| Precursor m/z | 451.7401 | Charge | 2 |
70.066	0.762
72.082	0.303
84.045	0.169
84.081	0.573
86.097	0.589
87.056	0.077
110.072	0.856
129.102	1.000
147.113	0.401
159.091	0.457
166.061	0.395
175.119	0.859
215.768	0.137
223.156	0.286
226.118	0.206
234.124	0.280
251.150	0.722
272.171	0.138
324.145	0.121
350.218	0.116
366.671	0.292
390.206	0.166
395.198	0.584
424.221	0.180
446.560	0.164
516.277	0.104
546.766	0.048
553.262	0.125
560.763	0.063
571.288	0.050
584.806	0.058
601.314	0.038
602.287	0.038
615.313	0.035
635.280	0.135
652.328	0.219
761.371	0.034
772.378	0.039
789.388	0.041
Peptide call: LHVEYNK
Assignment confidence: secure
Mods: none | Calculated mass: 901.4658 Da | Backbone bonds with an ion: 5 of 6 | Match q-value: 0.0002 | Protein: PHD finger protein 14 (Phf14, Q9D4H9) | Position in protein: 647-653 | Organism: Mus musculus | Order not fixed by the main ion series: Y5-N6
Peak identities:
* 72.08 = immonium V
* 84.05 = immonium E-H2O
* 84.08 = immonium K-NH3
* 86.10 = immonium L/I
* 87.06 = immonium N
* 110.07 = immonium H
* 129.10 = y1-H2O
* 147.11 = y1
* 223.16 = a2
* 251.15 = b2
* 350.22 = b3
* 395.20 = y6 2+
* 424.22 = y3
* 553.26 = y4
* 652.33 = y5
* 789.39 = y6

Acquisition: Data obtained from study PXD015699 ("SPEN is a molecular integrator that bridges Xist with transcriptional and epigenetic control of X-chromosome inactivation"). Sample from Mus musculus. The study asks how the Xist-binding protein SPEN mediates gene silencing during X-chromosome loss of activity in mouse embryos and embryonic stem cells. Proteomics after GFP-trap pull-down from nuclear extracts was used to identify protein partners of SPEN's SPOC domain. The sample: material: nuclear extract; extract: GFP-trap immunoprecipitate. Proteolysis: trypsin. The peptide ions were fragmented by HCD; the mass spectrometer was Q Exactive HF-X.